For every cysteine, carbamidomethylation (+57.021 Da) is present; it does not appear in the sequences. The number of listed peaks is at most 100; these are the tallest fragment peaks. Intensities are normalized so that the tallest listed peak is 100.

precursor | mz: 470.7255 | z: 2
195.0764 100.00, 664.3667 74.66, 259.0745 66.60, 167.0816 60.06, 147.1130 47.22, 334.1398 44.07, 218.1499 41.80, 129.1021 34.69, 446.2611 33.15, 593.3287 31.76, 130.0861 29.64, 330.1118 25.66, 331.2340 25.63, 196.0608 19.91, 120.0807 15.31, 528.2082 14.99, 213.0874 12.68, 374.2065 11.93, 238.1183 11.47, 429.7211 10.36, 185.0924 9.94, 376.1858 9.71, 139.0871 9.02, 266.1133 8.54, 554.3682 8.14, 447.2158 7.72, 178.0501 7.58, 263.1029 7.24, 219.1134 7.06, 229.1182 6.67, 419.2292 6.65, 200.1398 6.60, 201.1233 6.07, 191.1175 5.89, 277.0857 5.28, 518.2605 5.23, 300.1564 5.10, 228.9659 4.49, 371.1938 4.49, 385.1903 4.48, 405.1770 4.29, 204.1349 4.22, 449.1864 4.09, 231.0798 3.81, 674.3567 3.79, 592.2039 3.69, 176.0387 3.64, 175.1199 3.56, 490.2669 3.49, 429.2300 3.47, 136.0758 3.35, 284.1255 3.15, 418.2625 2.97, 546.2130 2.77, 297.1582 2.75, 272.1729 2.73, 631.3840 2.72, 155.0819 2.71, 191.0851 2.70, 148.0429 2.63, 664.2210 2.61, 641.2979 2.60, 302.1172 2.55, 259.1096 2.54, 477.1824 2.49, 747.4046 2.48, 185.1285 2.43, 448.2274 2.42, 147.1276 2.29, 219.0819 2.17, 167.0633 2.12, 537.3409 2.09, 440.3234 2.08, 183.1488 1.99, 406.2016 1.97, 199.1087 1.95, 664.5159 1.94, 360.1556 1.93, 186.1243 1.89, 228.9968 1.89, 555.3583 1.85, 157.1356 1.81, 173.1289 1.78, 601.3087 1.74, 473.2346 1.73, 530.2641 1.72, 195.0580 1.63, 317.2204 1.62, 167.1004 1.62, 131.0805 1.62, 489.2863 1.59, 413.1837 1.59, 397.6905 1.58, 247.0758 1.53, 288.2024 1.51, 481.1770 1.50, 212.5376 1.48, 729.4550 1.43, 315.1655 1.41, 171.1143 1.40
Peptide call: EM(ox)AFDLAK
Match probability: 99%
Elemental formula: C41H65N9O14S | Precursor mass error: -0.8 ppm | Matched intensity: 59% | Bonds covered: 7 of 7
Fragment annotation: 147.1130 y1 +K, 218.1499 y2 +A, 331.2340 y3 +L, 446.2611 y4 +D, 593.3287 y5 +F, 664.3667 y6 +A, 406.2016 y7++ +M(ox), 277.0857 b2 +EM(ox), 129.1021 y1-H2O, 130.0861 y1-NH3, 200.1398 y2-H2O, 201.1233 y2-NH3, 429.2300 y4-NH3, 747.4046 y7-CH4SO, 374.2065 y7-CH4SO++, 397.6905 y7-NH3++, 213.0874 b2-CH4SO, 259.0745 b2-H2O, 284.1255 b3-CH4SO, 330.1118 b3-H2O, 477.1824 b4-H2O, 592.2039 b5-H2O, 185.1285 internal-LA, 191.0851 internal-M(ox)A-CO, 191.1175 internal-AF-CO, 219.0819 internal-M(ox)A, 219.1134 internal-AF, 229.1182 internal-DL, 263.1029 internal-FD, 300.1564 internal-DLA, 334.1398 internal-AFD, 376.1858 internal-FDL, 481.1770 internal-M(ox)AFD, 120.0807 Imm-F

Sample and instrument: Sample conditions: organism: Metallosphaera javensis; material: whole cells; treatment: none (host monoculture). Protease: trypsin. Precursors were fragmented using HCD; instrument: Orbitrap Exploris 480.